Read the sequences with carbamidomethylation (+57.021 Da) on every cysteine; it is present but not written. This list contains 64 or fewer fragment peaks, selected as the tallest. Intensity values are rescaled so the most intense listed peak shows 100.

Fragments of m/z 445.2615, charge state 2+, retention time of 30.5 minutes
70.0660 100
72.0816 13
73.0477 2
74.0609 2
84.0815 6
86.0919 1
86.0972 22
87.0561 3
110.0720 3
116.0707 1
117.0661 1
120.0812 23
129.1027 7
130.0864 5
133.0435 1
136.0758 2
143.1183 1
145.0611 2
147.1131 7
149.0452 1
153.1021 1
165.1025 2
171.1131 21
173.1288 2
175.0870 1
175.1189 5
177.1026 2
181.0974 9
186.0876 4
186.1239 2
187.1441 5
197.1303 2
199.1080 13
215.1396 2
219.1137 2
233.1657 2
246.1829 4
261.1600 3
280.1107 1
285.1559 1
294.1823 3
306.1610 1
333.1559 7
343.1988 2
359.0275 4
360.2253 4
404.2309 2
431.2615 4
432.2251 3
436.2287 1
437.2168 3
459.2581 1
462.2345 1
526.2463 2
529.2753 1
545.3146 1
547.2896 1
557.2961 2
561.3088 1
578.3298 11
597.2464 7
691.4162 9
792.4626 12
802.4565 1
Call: PTIFANVK
Match probability: 0.99
Competing matches: none
Mods: none
Calculated monoisotopic mass: 888.5069 Da
Mass error: +1.7 ppm
Matched intensity: 84%
Bond coverage: 7 of 7
Measured neutral mass: 888.508 Da
Residues whose order the peaks leave open: none
Peaks accounted for:
- imm P, 70.0660
- imm V, 72.0816
- imm T, 74.0609
- imm K-17, 84.0815
- imm L/I, 86.0972
- imm N, 87.0561
- imm F, 120.0812
- y1-18, 129.1027
- y1-17, 130.0864
- y1, 147.1131
- a2, 171.1131
- b2-18, 181.0974
- AN internal, 186.0876
- TI-28 internal, 187.1441
- TI-18 internal, 197.1303
- b2, 199.1080
- TI internal, 215.1396
- FA internal, 219.1137
- IF-28 internal, 233.1657
- y2, 246.1829
- IF internal, 261.1600
- ANV internal, 285.1559
- b3-18, 294.1823
- FAN internal, 333.1559
- y3-17, 343.1988
- y3, 360.2253
- y4, 431.2615
- FANV internal, 432.2251
- b4, 459.2581
- y5-17, 561.3088
- y5, 578.3298
- y6, 691.4162
- y7, 792.4626

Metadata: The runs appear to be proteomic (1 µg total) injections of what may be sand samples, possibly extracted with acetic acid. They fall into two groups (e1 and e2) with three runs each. The peptides result from digestion with trypsin. MS/MS fragmentation: HCD.